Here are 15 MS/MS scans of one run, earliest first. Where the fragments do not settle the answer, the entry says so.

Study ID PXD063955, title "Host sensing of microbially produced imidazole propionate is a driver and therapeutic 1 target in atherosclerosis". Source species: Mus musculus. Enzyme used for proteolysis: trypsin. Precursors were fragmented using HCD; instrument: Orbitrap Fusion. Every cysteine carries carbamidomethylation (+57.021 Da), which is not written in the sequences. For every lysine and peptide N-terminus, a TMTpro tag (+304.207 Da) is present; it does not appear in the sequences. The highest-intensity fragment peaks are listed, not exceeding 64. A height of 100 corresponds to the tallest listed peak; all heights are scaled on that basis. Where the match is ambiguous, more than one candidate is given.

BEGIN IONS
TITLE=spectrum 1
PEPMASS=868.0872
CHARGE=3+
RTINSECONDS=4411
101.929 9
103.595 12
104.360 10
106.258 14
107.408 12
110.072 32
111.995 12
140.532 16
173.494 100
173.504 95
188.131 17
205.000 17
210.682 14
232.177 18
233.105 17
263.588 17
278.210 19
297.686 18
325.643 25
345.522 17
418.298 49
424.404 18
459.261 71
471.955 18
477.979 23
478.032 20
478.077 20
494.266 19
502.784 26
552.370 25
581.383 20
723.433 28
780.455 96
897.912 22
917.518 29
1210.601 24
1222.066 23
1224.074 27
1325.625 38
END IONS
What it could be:
  LSTTECVDDSGESHGGNTK, 90%
Peak labels: y2 +TK at 552.370; y4 +GN at 723.433; y5 +G at 780.455; y6 +H at 917.518; y6++ at 459.261; y7++ +S at 502.784; b1 +L at 418.298; b8 at 1210.601; b9 +D at 1325.625; y7-NH3++ at 494.266; Imm-H at 110.072

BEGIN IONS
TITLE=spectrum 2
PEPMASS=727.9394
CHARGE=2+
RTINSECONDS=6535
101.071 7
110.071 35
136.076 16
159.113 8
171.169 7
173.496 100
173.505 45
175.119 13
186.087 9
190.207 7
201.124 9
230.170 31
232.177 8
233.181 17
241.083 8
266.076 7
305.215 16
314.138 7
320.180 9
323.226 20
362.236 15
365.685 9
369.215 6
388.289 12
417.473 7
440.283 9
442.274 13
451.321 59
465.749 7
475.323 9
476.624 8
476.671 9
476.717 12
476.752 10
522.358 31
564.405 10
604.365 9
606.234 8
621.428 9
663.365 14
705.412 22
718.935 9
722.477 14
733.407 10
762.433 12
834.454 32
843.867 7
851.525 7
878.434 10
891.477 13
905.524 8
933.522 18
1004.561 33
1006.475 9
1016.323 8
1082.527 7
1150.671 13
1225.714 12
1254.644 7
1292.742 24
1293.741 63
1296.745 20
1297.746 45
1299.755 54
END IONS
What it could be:
  GLEETVAK, 99%
Peak labels: y1 +K at 451.321; y2 +A at 522.358; y3 +V at 621.428; y4 +T at 722.477; y5 +E at 851.525; b1 +G at 362.236; b2 +L at 475.323; b3 +E at 604.365; b4 +E at 733.407; b5 +T at 834.454; b6 +V at 933.522; b7 +A at 1004.561; a4 at 705.412; a6 at 905.524; precursor-H2O++ at 718.935; tag ion at 305.215

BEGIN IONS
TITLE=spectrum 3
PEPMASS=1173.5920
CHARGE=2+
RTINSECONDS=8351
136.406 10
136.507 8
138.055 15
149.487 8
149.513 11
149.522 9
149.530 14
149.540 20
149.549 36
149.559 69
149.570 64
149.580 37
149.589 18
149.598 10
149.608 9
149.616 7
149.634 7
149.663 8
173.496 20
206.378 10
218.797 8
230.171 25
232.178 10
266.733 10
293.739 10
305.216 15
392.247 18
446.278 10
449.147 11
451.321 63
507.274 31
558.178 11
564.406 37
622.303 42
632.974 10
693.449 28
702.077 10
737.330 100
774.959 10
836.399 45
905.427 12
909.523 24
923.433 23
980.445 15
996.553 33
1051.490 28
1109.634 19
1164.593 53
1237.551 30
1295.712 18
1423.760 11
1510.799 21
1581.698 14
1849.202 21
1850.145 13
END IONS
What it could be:
  SDDDVSGAGELSSEELK, 99%
Peak labels: y1 +K at 451.321; y2 +L at 564.406; y3 +E at 693.449; y5 +SE at 909.523; y6 +S at 996.553; y7 +L at 1109.634; y9 +GE at 1295.712; y11 +GA at 1423.760; y12 +S at 1510.799; b1 +S at 392.247; b2 +D at 507.274; b3 +D at 622.303; b4 +D at 737.330; b5 +V at 836.399; b6 +S at 923.433; b7 +G at 980.445; b8 +A at 1051.490; b10 +GE at 1237.551; b6-H2O at 905.427; precursor-H2O++ at 1164.593; tag ion at 305.216

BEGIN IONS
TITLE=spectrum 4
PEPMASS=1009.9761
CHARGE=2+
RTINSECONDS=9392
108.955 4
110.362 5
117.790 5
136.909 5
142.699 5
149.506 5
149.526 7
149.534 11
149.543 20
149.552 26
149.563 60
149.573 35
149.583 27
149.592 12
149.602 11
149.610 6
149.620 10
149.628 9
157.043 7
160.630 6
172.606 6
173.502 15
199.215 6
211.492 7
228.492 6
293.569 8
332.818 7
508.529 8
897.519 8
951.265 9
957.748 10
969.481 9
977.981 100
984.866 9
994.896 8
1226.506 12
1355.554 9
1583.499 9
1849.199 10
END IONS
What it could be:
  M(ox)IVECVMNNATCTR, 60%
Peak labels: y10 at 1226.506; y11 +E at 1355.554; precursor-CH4SO++ at 977.981

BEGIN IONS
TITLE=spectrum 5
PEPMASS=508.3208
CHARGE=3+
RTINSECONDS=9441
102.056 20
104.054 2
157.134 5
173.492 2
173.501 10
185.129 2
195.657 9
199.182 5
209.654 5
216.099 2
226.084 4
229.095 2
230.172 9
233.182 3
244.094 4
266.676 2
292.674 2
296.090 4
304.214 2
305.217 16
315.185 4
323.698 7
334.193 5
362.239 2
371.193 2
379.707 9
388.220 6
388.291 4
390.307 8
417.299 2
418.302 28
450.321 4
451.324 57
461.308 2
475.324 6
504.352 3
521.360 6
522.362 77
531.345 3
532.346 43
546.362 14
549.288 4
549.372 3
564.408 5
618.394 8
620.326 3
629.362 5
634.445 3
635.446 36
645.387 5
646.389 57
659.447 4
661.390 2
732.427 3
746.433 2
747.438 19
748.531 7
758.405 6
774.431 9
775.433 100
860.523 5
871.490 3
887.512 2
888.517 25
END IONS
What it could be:
  LNNELLAK, 99%
Peak labels: y1 +K at 451.324; y2 +A at 522.362; y3 +L at 635.446; y4 +L at 748.531; b1 +L at 418.302; b2 +N at 532.346; b3 +N at 646.389; b4 +E at 775.433; b5 +L at 888.517; b3-NH3 at 629.362; b4-NH3 at 758.405; b5-NH3 at 871.490; a1 at 390.307; a2 at 504.352; a3 at 618.394; a4 at 747.438; a5 at 860.523; int(LA-CO) at 157.134; int(LA) at 185.129; int(NE-CO) at 216.099; int(NE-H2O) at 226.084; int(NN) at 229.095; int(NE) at 244.094; Imm-E at 102.056; tag ion at 305.217

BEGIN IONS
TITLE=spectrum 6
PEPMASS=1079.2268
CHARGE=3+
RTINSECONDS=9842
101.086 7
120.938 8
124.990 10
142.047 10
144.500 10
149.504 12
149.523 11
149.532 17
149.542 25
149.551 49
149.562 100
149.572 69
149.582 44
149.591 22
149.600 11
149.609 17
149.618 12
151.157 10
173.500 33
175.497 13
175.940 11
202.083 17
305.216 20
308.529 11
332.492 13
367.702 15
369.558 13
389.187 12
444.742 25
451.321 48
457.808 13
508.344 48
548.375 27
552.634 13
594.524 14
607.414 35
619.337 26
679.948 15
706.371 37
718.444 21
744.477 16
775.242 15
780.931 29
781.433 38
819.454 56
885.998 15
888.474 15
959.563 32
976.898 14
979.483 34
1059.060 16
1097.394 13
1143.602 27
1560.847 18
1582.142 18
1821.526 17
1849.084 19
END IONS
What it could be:
  AENSICVADSNPLPYQNVTNHVGK, 90%
Peak labels: y1 +K at 451.321; y2 +G at 508.344; y3 +V at 607.414; y4 +H at 744.477; y6 +TN at 959.563; y11 at 1560.847; y11++ at 780.931; y13++ +PL at 885.998; b3 +AEN at 619.337; b4 +S at 706.371; b5 +I at 819.454; b6 +C at 979.483; tag ion at 305.216; y11++ isotope at 781.433

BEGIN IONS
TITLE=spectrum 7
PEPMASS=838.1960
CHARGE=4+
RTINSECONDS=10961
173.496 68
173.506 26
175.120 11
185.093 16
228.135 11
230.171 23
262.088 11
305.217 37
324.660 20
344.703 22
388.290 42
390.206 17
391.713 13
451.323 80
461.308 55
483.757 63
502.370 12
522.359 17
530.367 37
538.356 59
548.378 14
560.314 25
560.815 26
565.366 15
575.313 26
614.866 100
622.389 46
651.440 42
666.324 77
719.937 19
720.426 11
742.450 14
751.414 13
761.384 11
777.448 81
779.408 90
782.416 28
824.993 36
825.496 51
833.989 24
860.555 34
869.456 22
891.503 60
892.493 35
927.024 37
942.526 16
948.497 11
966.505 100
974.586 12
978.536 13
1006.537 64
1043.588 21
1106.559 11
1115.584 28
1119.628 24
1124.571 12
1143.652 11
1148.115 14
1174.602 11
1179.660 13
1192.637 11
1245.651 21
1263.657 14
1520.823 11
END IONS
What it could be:
  KYEAQPLDLDACSQDEGAVISK, 90%
Peak labels: y1 +K at 451.323; y2 +S at 538.356; y3 +I at 651.440; b5++ at 614.866; b7++ +PL at 719.937; b8++ +D at 777.448; b9++ +L at 833.989; b10++ +D at 891.503; b11++ +A at 927.024; y6-H2O at 860.555; b9-H2O++ at 824.993; int(GAV) at 228.135; tag ion at 305.217; b9-H2O++ isotope at 825.496
Apparently also in the isolation window: GGSCLLNIPKPDEAYSAPSCGNK [z=4] - y2 at 565.366; y3 at 622.389; b4 at 666.324; b5 at 779.408; y4 at 782.416; y5 at 869.456; b6 at 892.493; y6 at 966.505; b7 at 1006.537; b8 at 1119.628; y8 at 1124.571

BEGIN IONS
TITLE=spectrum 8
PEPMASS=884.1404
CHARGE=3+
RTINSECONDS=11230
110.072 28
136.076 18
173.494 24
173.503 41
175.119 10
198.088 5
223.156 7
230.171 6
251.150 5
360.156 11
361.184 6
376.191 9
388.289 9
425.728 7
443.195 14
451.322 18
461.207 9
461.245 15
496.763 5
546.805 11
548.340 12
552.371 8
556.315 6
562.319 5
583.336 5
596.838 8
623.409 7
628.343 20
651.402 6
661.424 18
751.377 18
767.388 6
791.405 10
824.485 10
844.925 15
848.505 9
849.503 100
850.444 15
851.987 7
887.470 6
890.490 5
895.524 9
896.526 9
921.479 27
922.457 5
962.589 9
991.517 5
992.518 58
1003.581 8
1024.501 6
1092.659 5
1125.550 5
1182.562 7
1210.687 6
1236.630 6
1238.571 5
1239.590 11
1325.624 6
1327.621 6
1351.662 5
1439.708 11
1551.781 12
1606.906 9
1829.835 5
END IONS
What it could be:
  GGTCAVAAPFDTVHIPEATK, 99%
Peak labels: y1 +K at 451.322; y2 +T at 552.371; y3 +A at 623.409; y5 +PE at 849.503; y6 +I at 962.589; b5 at 751.377; b6 +V at 850.444; b7 +A at 921.479; b8 +A at 992.518; b10 +PF at 1236.630; b11 +D at 1351.662; b13 +TV at 1551.781; b14++ +H at 844.925; int(HI-CO) at 223.156; int(HI) at 251.150; int(PFD) at 360.156; int(PFDT) at 461.207; Imm-H at 110.072

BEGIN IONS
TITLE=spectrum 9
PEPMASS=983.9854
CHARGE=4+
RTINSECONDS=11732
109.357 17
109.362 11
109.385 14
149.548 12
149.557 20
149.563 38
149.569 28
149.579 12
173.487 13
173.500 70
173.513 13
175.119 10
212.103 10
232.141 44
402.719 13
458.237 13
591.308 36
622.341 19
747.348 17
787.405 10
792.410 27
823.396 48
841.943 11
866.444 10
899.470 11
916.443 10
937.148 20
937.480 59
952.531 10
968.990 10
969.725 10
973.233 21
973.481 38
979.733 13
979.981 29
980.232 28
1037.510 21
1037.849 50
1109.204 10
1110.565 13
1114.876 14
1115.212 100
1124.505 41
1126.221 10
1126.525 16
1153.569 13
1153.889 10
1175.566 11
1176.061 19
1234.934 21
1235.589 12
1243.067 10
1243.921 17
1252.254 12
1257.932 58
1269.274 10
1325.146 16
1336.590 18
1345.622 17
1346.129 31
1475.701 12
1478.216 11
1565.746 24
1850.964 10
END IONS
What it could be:
  GNDGRPTQLPNEVNSAFPLERPDWDYTTPEGR, 90%
Peak labels: y1 +R at 175.119; y2 +G at 232.141; y4 +PE at 458.237; y7 +YTT at 823.396; y9 +WD at 1124.505; y11 +PD at 1336.590; y15++ at 916.443; y20++ at 1175.566; y23++ +PNE at 1345.622; y29+++ at 1114.876; b3 +GND at 591.308; b5++ +GR at 402.719; b9++ at 622.341; b12++ +PNE at 792.410; b13++ +V at 841.943; b21+++ at 866.444; b23+++ +PD at 937.148; b25+++ +WD at 1037.510; b5-NH3 at 787.405; b16-H2O++ at 968.990; precursor-NH3++++ at 979.733; b23+++ isotope at 937.480; precursor-NH3++++ isotope at 979.981; precursor-NH3++++ 2nd isotope at 980.232; b25+++ isotope at 1037.849; y20++ isotope at 1176.061; y23++ isotope at 1346.129

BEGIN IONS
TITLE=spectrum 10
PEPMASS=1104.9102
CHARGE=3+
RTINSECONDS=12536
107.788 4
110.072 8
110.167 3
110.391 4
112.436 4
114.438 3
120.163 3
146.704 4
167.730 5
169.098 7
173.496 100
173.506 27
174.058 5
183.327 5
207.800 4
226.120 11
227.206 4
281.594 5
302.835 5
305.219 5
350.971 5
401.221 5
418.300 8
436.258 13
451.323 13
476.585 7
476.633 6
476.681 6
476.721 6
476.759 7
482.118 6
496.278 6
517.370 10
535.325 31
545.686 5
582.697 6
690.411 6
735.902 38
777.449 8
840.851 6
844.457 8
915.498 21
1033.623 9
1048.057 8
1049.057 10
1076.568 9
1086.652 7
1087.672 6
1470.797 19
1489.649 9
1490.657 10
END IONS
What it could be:
  MVPPDAPSSVSTGSPQPPSFTYAQQK, 60%
Peak labels: y1 +K at 451.323; y10 at 1470.797; y10++ at 735.902; b1 +M at 436.258; b2 +V at 535.325; b5 +PPD at 844.457; b6 +A at 915.498; y3-NH3 at 690.411

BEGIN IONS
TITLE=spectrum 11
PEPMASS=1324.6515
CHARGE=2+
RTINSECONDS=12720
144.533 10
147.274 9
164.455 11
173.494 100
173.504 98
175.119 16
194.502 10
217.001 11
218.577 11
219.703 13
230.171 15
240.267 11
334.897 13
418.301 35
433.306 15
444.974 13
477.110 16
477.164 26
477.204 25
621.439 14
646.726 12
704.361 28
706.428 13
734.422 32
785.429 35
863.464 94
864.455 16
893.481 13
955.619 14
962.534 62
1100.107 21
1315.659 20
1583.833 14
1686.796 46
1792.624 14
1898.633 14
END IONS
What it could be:
  LCGVEVPLSSPAADEDAETEVR, 90%
Peak labels: y1 +R at 175.119; y6 at 704.361; y16 at 1686.796; b1 +L at 418.301; b4 +CGV at 734.422; b5 +E at 863.464; b6 +V at 962.534; a4 at 706.428; precursor-H2O++ at 1315.659

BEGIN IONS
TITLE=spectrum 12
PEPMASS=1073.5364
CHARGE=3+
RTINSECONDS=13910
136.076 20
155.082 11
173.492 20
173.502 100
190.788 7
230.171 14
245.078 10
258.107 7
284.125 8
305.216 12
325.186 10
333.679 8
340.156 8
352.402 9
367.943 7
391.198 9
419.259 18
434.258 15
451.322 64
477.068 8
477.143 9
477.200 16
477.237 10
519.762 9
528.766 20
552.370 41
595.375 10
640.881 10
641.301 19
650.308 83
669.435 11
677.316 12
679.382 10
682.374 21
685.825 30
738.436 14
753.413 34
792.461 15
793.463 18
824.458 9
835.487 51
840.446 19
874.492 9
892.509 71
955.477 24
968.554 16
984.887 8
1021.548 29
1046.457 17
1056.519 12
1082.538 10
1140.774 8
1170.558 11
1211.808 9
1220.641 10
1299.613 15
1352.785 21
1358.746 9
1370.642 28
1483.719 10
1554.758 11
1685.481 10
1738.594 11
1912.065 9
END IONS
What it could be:
  ETFASDTNEALASLDEAQEGPGETK, 99%
Peak labels: y1 +K at 451.322; y2 +T at 552.370; y4 +GE at 738.436; y5 +P at 835.487; y6 +G at 892.509; y7 +E at 1021.548; y9 +AQ at 1220.641; b1 +E at 434.258; b3 +TF at 682.374; b4 +A at 753.413; b5 +S at 840.446; b6 +D at 955.477; b7 +T at 1056.519; b8 +N at 1170.558; b9 +E at 1299.613; b10 +A at 1370.642; b11 +L at 1483.719; b12 +A at 1554.758; y6-H2O at 874.492; int(GP) at 155.082; int(DE) at 245.078; int(QE) at 258.107; int(EGP) at 284.125; tag ion at 305.216

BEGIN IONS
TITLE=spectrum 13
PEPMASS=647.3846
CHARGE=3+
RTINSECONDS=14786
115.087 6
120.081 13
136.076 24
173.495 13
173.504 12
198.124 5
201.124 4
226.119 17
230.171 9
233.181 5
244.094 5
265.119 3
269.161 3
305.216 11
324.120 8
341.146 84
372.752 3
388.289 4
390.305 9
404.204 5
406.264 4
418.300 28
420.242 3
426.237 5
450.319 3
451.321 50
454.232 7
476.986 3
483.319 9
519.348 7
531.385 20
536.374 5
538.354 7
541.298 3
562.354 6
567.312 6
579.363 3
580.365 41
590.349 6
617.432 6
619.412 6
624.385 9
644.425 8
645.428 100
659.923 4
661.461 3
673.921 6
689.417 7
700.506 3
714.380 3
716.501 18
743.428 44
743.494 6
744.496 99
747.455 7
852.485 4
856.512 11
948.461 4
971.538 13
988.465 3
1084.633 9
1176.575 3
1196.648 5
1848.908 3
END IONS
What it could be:
  ILNVPQDLYEK, 99%
Peak labels: y1 +K at 451.321; y2 +E at 580.365; y3 +Y at 743.428; y4 +L at 856.512; y5 +D at 971.538; y7 +PQ at 1196.648; b1 +I at 418.300; b2 +L at 531.385; b3 +N at 645.428; b4 +V at 744.496; b7 +PQD at 1084.633; y2-H2O at 562.354; y4-NH3++ at 420.242; y6-H2O++ at 541.298; a1 at 390.305; a3 at 617.432; a4 at 716.501; int(PQ-CO) at 198.124; int(PQ) at 226.119; int(QD) at 244.094; int(PQD) at 341.146; int(PQDL) at 454.232; Imm-Y at 136.076; tag ion at 305.216

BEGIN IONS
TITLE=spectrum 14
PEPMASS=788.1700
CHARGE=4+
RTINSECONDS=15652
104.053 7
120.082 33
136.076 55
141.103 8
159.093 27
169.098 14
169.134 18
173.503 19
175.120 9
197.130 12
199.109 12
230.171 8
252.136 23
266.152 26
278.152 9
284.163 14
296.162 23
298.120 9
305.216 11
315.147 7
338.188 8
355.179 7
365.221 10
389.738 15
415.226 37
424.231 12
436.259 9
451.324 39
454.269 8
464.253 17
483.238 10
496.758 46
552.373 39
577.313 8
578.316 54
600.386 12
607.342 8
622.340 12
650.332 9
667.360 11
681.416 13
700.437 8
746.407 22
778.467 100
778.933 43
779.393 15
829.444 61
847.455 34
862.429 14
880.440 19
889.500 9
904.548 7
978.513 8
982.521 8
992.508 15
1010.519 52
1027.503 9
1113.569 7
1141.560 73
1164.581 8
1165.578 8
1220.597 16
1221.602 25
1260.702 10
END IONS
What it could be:
  GSEPATYMPVSVAPPTPAWQPETK, 90%
Peak labels: y1 +K at 451.324; y2 +T at 552.373; y3 +E at 681.416; y4 +P at 778.467; y4++ at 389.738; y8 at 1260.702; b3 +GSE at 578.316; b5 +PA at 746.407; b6 +T at 847.455; b7 +Y at 1010.519; b8 +M at 1141.560; y5-NH3 at 889.500; y8-NH3++ at 622.340; b6-H2O at 829.444; b7-H2O at 992.508; b9-H2O at 1220.597; a7 at 982.521; a8 at 1113.569; int(PA-CO) at 141.103; int(PA) at 169.098; int(PV-CO) at 169.134; int(PV) at 197.130; int(PT) at 199.109; int(APP) at 266.152; int(PPT-H2O) at 278.152; int(PVS) at 284.163; int(PPT) at 296.162; int(WQ) at 315.147; int(PAW) at 355.179; int(VAPP) at 365.221; int(PVSVA) at 454.269; int(PPTPA) at 464.253; int(PAWQ) at 483.238; int(PPTPAW) at 650.332; Imm-M at 104.053; Imm-Y at 136.076; Imm-W at 159.093; tag ion at 305.216
Apparently also in the isolation window: STNGDTFLGGEDFDQALLR [z=3] - y1 at 175.120; y5 at 600.386; b3 at 607.342; b5 at 779.393; b6 at 880.440; b7 at 1027.503

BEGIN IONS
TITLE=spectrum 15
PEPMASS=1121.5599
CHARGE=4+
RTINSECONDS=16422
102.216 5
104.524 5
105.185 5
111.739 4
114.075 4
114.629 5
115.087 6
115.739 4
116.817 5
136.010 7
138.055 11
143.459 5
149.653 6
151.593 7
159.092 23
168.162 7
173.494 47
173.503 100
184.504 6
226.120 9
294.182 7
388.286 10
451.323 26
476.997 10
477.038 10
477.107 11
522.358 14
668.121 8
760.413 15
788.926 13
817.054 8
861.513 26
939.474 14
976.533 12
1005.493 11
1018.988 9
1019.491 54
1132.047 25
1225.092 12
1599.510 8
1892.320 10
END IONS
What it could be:
  KFCASGPYGGEDCPQWMVPITISTSEDPNQAK, 90%
Peak labels: y1 +K at 451.323; y2 +A at 522.358; y5 +PNQ at 861.513; y6 +D at 976.533; b8++ at 760.413; b9++ +G at 788.926; b12++ +GED at 939.474; b13++ +C at 1019.491; b15++ +PQ at 1132.047; b16++ +W at 1225.092; int(PQ) at 226.120; Imm-W at 159.092